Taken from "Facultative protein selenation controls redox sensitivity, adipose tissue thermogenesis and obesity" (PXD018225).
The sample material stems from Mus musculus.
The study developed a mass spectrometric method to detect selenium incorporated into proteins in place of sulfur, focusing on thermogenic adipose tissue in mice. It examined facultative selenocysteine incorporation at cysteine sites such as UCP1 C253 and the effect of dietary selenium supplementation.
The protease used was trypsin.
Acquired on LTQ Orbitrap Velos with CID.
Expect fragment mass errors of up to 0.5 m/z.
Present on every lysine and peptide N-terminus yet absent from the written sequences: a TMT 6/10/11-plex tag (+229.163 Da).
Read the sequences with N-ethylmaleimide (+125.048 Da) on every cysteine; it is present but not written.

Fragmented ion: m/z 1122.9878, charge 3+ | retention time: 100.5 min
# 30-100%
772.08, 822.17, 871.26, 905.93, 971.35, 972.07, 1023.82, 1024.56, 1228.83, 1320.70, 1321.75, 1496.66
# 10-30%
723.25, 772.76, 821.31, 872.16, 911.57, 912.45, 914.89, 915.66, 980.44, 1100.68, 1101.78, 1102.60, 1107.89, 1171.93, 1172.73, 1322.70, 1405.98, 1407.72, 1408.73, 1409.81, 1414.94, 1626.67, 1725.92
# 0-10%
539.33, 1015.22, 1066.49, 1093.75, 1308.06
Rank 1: EKISALQ(deam)SAGVVVSMSPAQLGTTIYK, probability 0.45; EKISALQSAGVVVSMSPAQLGTTIYK selected as M+1, probability 0.30; EKISALQSAGVVVSMSPAQ(deam)LGTTIYK, probability 0.05; none of these, probability 0.20
Source protein: Succinate--CoA ligase [ADP/GDP-forming] subunit alpha, mitochondrial (Suclg1, Q9WUM5)
Organism: Mus musculus
Fragment annotation for the leading candidate: 1023.82 b16²⁺ | 822.17 b12²⁺ | 1024.56 y7 | 1228.83 b20²⁺ | 871.26 b13²⁺ | 1496.66 b25²⁺ | 1320.70 y10 | 1407.72 y11 | 1408.73 y11 iso1 | 914.89 b14²⁺ | 980.44 b15²⁺ | 1414.94 b24²⁺ | 912.45 y15²⁺ | 772.76 b11²⁺ | 911.57 y6 | 1100.68 b6 | 1171.93 b19²⁺ | 723.25 b10²⁺ | 1107.89 b18²⁺ | 1405.98 b24-H2O²⁺ | 1015.22 b16-H2O²⁺ | 1308.06 b22²⁺ | 539.33 y2